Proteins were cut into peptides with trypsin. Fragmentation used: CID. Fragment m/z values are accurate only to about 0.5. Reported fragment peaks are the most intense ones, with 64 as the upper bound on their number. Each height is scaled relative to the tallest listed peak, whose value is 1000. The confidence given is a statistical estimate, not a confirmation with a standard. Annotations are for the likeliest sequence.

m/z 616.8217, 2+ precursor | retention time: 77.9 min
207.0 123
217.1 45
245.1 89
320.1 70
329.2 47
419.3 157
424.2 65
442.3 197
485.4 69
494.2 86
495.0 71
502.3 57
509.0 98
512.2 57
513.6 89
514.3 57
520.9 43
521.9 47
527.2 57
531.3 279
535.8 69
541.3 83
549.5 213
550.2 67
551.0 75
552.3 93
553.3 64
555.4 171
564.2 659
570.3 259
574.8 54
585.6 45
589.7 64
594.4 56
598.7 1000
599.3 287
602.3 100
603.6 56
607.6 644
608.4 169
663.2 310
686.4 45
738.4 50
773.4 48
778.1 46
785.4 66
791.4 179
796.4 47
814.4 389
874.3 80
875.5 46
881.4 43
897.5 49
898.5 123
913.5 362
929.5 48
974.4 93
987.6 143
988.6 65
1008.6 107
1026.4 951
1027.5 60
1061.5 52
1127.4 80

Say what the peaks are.
207.0 = y(2)+, 320.1 = y(3)+, 419.3 = y(4)+, 663.2 = y(6)+, 791.4 = y(7)+, 442.3 = b(5)+, 570.3 = b(6)+, 814.4 = b(8)+, 913.5 = b(9)+, 1026.4 = b(10)+, 1127.4 = b(11)+, 531.3 = y(5)-NH3+, 773.4 = y(7)-H2O+, 424.2 = b(5)-H2O+, 552.3 = b(6)-H2O+, 796.4 = b(8)-H2O+, 1008.6 = b(10)-H2O+, 607.6 = precursor-H2O++, 1027.5 = b(10)+ isotope

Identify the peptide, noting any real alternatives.
LGTAVQDEVITS
Probability: 0.99